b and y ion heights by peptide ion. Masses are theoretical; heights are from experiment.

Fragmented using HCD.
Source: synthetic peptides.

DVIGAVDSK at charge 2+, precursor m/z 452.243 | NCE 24
(147.113, 1) [y1]
(215.103, 50) [b2]
(234.145, 7) [y2]
(328.187, 8) [b3]
(345.195, 28) [y7²⁺]
(349.172, 4) [y3]
(385.208, 2) [b4]
(448.240, 5) [y4]
(456.245, 5) [b5]
(519.277, 8) [y5]
(576.299, 90) [y6]
(689.383, 100) [y7]

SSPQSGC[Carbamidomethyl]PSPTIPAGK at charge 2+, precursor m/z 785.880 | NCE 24
(147.113, 2) [y1]
(204.134, 6) [y2]
(275.171, 3) [y3]
(372.224, 65) [y4]
(683.409, 6) [y7]
(698.848, 100) [y14²⁺]
(704.267, 8) [b7]
(742.364, 4) [y15²⁺]
(867.493, 21) [y9]
(888.352, 3) [b9]
(1027.524, 4) [y10]
(1084.546, 8) [y11]
(1171.578, 9) [y12]
(1199.536, 22) [b12]

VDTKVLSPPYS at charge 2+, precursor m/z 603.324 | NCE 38
(106.050, 5) [y1]
(215.103, 24) [b2]
(269.113, 13) [y2]
(272.160, 1) [b5²⁺]
(316.150, 6) [b3]
(328.703, 1) [b6²⁺]
(366.166, 43) [y3]
(372.219, 3) [b7²⁺]
(420.745, 15) [b8²⁺]
(444.245, 8) [b4]
(463.219, 100) [y4]
(469.271, 2) [b9²⁺]
(543.314, 14) [b5]
(550.251, 5) [y5]
(656.398, 6) [b6]
(743.430, 40) [b7]
(840.483, 4) [b8]
(890.498, 1) [y8]
(991.546, 1) [y9]
(1106.573, 1) [y10]

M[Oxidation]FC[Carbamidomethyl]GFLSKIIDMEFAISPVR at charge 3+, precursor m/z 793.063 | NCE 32
(175.119, 100) [y1]
(186.124, 12) [y3²⁺]
(295.111, 17) [b2]
(371.240, 34) [y3]
(455.142, 17) [b3]
(458.272, 51) [y4]
(571.356, 65) [y5]
(639.332, 12) [y11²⁺]
(642.393, 79) [y6]
(664.823, 13) [b11²⁺]
(789.462, 78) [y7]
(918.504, 57) [y8]
(1049.545, 29) [y9]
(1164.572, 44) [y10]
(1277.656, 40) [y11]
(1390.740, 17) [y12]

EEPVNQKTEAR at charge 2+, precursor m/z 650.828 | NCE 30
(246.156, 4) [y2]
(259.092, 6) [b2]
(423.725, 8) [y7²⁺]
(476.246, 6) [y4]
(521.786, 100) [y9²⁺]
(586.307, 5) [y10²⁺]
(604.341, 5) [y5]
(732.400, 5) [y6]
(846.443, 13) [y7]
(945.511, 2) [y8]
(1042.564, 17) [y9]

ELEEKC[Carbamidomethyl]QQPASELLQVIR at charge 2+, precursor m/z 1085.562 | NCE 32
(175.119, 12) [y1]
(243.134, 7) [b2]
(288.203, 6) [y2]
(372.177, 8) [b3]
(387.271, 7) [y3]
(501.219, 5) [b4]
(515.330, 9) [y4]
(607.280, 1) [b10²⁺]
(628.414, 7) [y5]
(629.314, 2) [b5]
(741.498, 9) [y6]
(789.345, 9) [b6]
(835.456, 11) [y14²⁺]
(870.541, 4) [y7]
(899.978, 6) [y15²⁺]
(917.403, 6) [b7]
(957.573, 8) [y8]
(964.499, 4) [y16²⁺]
(1021.041, 2) [y17²⁺]
(1045.462, 9) [b8]
(1125.663, 100) [y10]
(1213.552, 1) [b10]
(1253.721, 20) [y11]
(1381.780, 15) [y12]
(1429.626, 1) [b12]
(1541.810, 25) [y13]
(1655.795, 1) [b14]
(1669.905, 3) [y14]
(1798.948, 1) [y15]

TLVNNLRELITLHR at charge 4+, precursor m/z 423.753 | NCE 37
(156.593, 4) [y2²⁺]
(175.119, 58) [y1]
(213.135, 4) [y3²⁺]
(215.139, 24) [b2]
(263.658, 5) [y4²⁺]
(312.178, 32) [y2]
(384.240, 1) [y9³⁺]
(406.243, 8) [b7²⁺]
(425.262, 32) [y3]
(519.314, 6) [y8²⁺]
(526.310, 80) [y4]
(527.306, 21) [b9²⁺]
(575.856, 12) [y9²⁺]
(632.878, 34) [y10²⁺]
(639.394, 22) [y5]
(689.899, 100) [y11²⁺]
(690.914, 26) [b12²⁺]
(739.434, 13) [y12²⁺]
(752.478, 9) [y6]
(811.478, 13) [b7]
(881.520, 11) [y7]
(940.521, 4) [b8]
(1053.605, 2) [b9]

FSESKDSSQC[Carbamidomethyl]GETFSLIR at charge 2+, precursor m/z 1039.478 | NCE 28
(175.119, 50) [y1]
(235.108, 16) [b2]
(488.319, 24) [y4]
(694.304, 22) [b6]
(736.435, 23) [y6]
(814.391, 50) [y14²⁺]
(857.907, 65) [y15²⁺]
(965.944, 41) [y17²⁺]
(996.427, 19) [b9]
(1082.530, 59) [y9]
(1210.589, 37) [y10]
(1297.620, 34) [y11]
(1384.653, 91) [y12]
(1499.679, 100) [y13]

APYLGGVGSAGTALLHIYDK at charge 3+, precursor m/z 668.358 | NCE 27
(147.113, 13) [y1]
(169.097, 37) [b2]
(262.140, 9) [y2]
(332.160, 47) [b3]
(394.719, 4) [y6²⁺]
(425.203, 18) [y3]
(445.245, 27) [b4]
(486.779, 5) [y8²⁺]
(502.266, 11) [b5]
(537.303, 5) [y9²⁺]
(538.287, 11) [y4]
(565.814, 6) [y10²⁺]
(601.332, 9) [y11²⁺]
(644.848, 5) [y12²⁺]
(658.356, 9) [b7]
(673.359, 37) [y13²⁺]
(675.346, 27) [y5]
(715.377, 5) [b8]
(722.893, 10) [y14²⁺]
(733.394, 5) [b16²⁺]
(751.404, 29) [y15²⁺]
(779.915, 100) [y16²⁺]
(788.430, 22) [y6]
(836.457, 52) [y17²⁺]
(873.446, 4) [b10]
(901.514, 16) [y7]
(917.989, 34) [y18²⁺]
(930.468, 5) [b11]
(972.551, 14) [y8]
(1073.599, 7) [y9]
(1102.553, 4) [b13]
(1130.620, 13) [y10]
(1201.658, 7) [y11]
(1288.690, 3) [y12]
(1345.711, 7) [y13]